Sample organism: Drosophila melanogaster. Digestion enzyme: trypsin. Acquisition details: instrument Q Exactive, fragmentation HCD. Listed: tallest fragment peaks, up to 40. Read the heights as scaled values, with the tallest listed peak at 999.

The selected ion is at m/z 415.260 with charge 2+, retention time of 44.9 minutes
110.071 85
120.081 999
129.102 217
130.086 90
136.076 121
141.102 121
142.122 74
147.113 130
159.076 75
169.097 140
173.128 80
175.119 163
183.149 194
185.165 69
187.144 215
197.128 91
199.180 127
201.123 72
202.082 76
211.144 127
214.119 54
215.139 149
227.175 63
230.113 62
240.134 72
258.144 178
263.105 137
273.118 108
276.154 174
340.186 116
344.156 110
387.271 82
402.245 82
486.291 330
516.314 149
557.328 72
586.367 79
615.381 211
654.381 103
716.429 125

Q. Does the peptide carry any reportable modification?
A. No.

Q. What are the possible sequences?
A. LTVELVR - almost certain, 99%

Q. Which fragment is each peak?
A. y1+ 175.119, a2+ 187.144, b2-H2O+ 197.128, b2+ 215.139, y3+ 387.271, y4+ 516.314, y5+ 615.381, y6+ 716.429

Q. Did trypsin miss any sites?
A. None.

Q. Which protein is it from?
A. Tyrosine-protein phosphatase non-receptor type 61F (Ptp61F, Q9W0G1), residues 162 to 168 (shared; other genes: 1).

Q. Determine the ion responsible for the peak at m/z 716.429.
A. m/z 716.429, ion y6+, the last 6 residues (TVELVR), charge 1+.

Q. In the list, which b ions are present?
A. b2.